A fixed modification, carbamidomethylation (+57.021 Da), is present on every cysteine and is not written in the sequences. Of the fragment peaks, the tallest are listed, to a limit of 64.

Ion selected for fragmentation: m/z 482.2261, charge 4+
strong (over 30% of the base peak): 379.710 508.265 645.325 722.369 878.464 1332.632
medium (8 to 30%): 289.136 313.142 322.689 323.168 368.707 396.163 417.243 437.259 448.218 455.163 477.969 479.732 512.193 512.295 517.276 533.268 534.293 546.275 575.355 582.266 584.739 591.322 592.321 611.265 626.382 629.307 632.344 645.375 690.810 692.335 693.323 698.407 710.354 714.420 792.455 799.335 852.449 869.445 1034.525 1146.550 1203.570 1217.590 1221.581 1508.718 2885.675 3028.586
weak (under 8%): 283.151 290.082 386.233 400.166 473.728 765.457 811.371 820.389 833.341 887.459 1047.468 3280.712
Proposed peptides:
#1 CKEKCEGFELHFWR (high, 99%)
Matched intensity: 36%
Backbone bonds with an ion: 8 of 13
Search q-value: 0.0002
Stretches of unproven order: C1-K2, C5-G7, F12-R14
Identified fragments: 289.136 [b2], 323.168 [y4^2+], 379.710 [y5^2+], 400.166 [b3-H2O], 477.969 [p-NH3^4+], 508.265 [y3], 546.275 [b4], 584.739 [b9^2+], 645.325 [y4], 690.810 [y10^2+], 869.445 [y6-H2O], 887.459 [y6], 1034.525 [y7], 1203.570 [y9-NH3], 1508.718 [y11]

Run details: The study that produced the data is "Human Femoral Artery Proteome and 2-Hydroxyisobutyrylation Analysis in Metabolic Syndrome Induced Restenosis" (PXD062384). The biological source of the sample is Homo sapiens. Enzyme: trypsin. Measurements were performed with timsTOF Pro as the instrument. Fragments with a clear isotope pattern were recalculated as singly charged ions.